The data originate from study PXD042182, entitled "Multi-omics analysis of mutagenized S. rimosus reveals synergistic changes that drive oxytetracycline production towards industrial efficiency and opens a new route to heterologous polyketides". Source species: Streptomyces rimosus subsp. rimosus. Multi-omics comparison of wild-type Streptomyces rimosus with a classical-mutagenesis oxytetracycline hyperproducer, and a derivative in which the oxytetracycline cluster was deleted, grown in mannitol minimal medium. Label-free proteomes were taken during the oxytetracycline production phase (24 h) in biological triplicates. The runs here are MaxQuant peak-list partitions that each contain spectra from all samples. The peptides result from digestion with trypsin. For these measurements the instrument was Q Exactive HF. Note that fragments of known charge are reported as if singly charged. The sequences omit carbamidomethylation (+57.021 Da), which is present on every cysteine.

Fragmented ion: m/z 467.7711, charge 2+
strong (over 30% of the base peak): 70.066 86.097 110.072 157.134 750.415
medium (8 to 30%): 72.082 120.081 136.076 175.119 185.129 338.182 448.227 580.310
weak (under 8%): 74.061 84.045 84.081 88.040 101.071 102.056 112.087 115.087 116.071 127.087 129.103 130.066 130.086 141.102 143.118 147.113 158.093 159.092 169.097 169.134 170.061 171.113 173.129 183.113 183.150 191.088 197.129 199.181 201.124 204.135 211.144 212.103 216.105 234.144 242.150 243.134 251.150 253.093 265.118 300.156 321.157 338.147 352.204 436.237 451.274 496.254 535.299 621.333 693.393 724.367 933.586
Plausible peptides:
- ALGLEIYR (confidence 99%)
Matched intensity: 56% | Bond coverage: 5 of 7 | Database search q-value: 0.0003 | Observed mass: 933.528 Da
Assignments: imm. E-H2O = 84.045 | imm. L/I = 86.097 | imm. E = 102.056 | imm. R-NH3 = 112.087 | imm. Y = 136.076 | internal-LG-CO = 143.118 | a2 = 157.134 | y1-NH3 = 158.093 | internal-LG = 171.113 | y1 = 175.119 | b2 = 185.129 | b3 = 242.150 | internal-LE = 243.134 | internal-GLE = 300.156 | y2-NH3 = 321.157 | y2 = 338.182 | y4 = 580.310 | y5 = 693.393 | y6 = 750.415